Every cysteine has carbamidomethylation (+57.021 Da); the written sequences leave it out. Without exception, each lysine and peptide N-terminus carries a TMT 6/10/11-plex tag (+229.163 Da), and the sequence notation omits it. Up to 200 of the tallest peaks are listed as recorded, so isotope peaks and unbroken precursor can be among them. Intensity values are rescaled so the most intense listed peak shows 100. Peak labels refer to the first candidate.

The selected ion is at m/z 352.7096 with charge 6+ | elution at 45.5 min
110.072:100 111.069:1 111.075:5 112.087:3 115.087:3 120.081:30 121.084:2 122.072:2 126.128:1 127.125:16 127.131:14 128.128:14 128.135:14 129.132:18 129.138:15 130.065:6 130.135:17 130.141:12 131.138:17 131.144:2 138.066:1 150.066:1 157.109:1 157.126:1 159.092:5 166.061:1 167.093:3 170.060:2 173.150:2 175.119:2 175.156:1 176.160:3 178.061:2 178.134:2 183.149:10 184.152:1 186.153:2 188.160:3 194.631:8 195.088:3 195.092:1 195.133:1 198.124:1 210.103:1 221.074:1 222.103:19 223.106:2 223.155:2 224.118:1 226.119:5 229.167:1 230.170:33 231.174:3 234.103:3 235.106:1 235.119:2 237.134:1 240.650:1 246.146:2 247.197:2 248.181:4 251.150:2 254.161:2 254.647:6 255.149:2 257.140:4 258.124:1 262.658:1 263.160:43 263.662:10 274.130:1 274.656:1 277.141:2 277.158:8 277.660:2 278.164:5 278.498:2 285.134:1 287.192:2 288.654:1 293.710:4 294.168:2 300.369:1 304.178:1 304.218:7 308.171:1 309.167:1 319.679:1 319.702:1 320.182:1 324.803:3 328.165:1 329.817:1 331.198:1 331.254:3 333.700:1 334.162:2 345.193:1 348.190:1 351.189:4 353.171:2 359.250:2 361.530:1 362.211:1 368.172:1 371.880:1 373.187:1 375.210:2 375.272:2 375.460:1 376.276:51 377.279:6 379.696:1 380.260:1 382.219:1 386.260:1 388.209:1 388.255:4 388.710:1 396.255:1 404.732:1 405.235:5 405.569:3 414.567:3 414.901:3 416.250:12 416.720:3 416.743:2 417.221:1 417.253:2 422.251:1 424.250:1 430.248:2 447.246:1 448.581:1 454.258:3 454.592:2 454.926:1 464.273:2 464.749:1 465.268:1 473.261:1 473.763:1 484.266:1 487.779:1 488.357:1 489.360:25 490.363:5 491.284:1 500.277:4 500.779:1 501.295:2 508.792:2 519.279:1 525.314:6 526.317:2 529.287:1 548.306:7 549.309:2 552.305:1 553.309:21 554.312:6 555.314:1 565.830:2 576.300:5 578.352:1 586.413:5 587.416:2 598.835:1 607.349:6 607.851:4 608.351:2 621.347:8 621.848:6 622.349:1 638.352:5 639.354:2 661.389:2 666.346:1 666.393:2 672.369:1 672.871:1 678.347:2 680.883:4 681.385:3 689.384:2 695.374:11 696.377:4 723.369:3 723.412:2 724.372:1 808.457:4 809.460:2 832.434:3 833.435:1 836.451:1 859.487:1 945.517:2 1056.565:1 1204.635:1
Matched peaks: {"376.276": "y1 +K", "489.360": "y2 +L", "586.413": "y3 +P", "293.710": "y3++", "416.250": "b1 +W", "553.309": "b2 +H", "277.158": "b2++", "666.393": "b3 +L", "333.700": "b3++", "723.412": "b4 +G", "362.211": "b4++", "508.792": "b6++ +HR", "371.880": "b7+++ +P", "621.347": "b8++ +Q", "414.567": "b8+++", "359.250": "y1-NH3", "500.277": "b6-NH3++", "388.255": "a1", "525.314": "a2", "167.093": "int(GH-CO)", "195.088": "int(GH)", "198.124": "int(PQ-CO)", "223.155": "int(HL-CO)", "226.119": "int(PQ)", "235.119": "int(HP)", "251.150": "int(HL)", "254.161": "int(RP)", "257.140": "int(FH-CO)", "285.134": "int(FH)", "294.168": "int(HR)", "308.171": "int(HLG)", "351.189": "int(GHR)", "373.187": "int(PQF)", "382.219": "int(RPQ)", "464.273": "int(LGHR)", "519.279": "int(HRPQ)", "529.287": "int(RPQF)", "110.072": "immonium H", "112.087": "immonium R-NH3", "120.081": "immonium F", "159.092": "immonium W", "230.170": "intact tag", "126.128": "reporter ion", "127.125": "reporter ion", "127.131": "reporter ion", "128.128": "reporter ion", "128.135": "reporter ion", "129.132": "reporter ion", "129.138": "reporter ion", "130.135": "reporter ion", "130.141": "reporter ion", "131.138": "reporter ion", "131.144": "reporter ion", "111.075": "immonium H isotope", "121.084": "immonium F isotope", "231.174": "intact tag isotope", "277.660": "b2++ isotope", "377.279": "y1 isotope", "414.901": "b8+++ isotope", "490.363": "y2 isotope", "500.779": "b6-NH3++ isotope", "526.317": "a2 isotope", "554.312": "b2 isotope", "555.314": "b2 2nd isotope", "587.416": "y3 isotope", "621.848": "b8++ isotope", "622.349": "b8++ 2nd isotope"}
Candidate sequences:
1) WHLGHRPQFHPLK | near certain
PTMs: only the fixed ones
Chemical formula: C95[13C]8H153N27[15N]2O19
Precursor error: +1.5 ppm
Matched intensity: 61%
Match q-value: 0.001
Source protein: N-acetylgalactosamine-6-sulfatase (GALNS, P34059)
Species: Homo sapiens
Precursor neutral mass: 2110.214 Da
Order taken from the database: H5-R6, F9-H10

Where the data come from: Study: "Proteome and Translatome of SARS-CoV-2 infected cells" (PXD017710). Sample organism: Homo sapiens. Conditions of this sample: run type: fraction series; material: cells; fraction: 8. Protease used: trypsin. MS2 spectra: HCD, acquired on Q Exactive HF.